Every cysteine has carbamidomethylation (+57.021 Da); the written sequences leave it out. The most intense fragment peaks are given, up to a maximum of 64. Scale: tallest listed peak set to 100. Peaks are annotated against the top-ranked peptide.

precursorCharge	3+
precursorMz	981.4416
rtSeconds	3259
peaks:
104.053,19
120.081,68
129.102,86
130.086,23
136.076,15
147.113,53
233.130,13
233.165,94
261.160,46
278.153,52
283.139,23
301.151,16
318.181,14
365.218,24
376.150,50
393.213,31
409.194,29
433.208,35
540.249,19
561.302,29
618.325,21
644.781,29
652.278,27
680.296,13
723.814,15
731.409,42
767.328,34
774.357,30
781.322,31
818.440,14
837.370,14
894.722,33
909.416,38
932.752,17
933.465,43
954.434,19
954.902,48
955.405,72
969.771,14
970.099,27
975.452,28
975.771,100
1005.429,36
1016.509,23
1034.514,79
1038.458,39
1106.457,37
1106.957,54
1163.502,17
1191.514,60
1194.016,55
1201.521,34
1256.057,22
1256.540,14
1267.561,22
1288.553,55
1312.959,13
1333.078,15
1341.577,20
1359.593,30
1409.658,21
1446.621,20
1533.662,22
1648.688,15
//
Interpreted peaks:
m/z 104.053: M immonium
m/z 120.081: F immonium
m/z 129.102: y1-H2O
m/z 130.086: y1-NH3
m/z 136.076: Y immonium
m/z 147.113: y1
m/z 233.165: a2
m/z 261.160: b2
m/z 278.153: y2
m/z 301.151: b6-NH3++
m/z 318.181: b3
m/z 376.150: internal-PYD
m/z 409.194: y3
m/z 433.208: b4
m/z 561.302: b5
m/z 618.325: b6
m/z 644.781: y10++
m/z 652.278: y5
m/z 680.296: y11++
m/z 723.814: y12++
m/z 731.409: b7
m/z 767.328: y13++
m/z 781.322: y6
m/z 818.440: b8
m/z 894.722: y24+++
m/z 909.416: y7
m/z 933.465: b9
m/z 954.902: y16++
m/z 955.405: y16++ isotope
m/z 975.771: p-NH3+++
m/z 1005.429: y17++
m/z 1016.509: b10-H2O
m/z 1034.514: b10
m/z 1038.458: y8
m/z 1106.457: y19++
m/z 1106.957: y19++ isotope
m/z 1191.514: y21++
m/z 1201.521: y9
m/z 1267.561: b23++
m/z 1288.553: y10
m/z 1333.078: b24++
m/z 1341.577: y24++
m/z 1359.593: y11
m/z 1409.658: b13
m/z 1446.621: y12
m/z 1533.662: y13
m/z 1648.688: y14
Ranking:
  FLGDKGLSDTPYDSSASYEKENEMMK 99%
Modifications: none
Intensity explained: 82%
Bond coverage: 22 of 25
Protein match: DNA-binding protein Ikaros (IKZF1, Q13422)
Precursor neutral mass: 2941.303 Da

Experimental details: Taxon: Homo sapiens. The sample: extract: whole proteome; method: triplex SILAC (light/medium/heavy), basic reversed-phase fractionation, Q Exactive; silac mix: light DMSO, medium lenalidomide 1 uM, heavy lenalidomide 10 uM; fraction: 01. Protease used: trypsin. Dissociation method: HCD.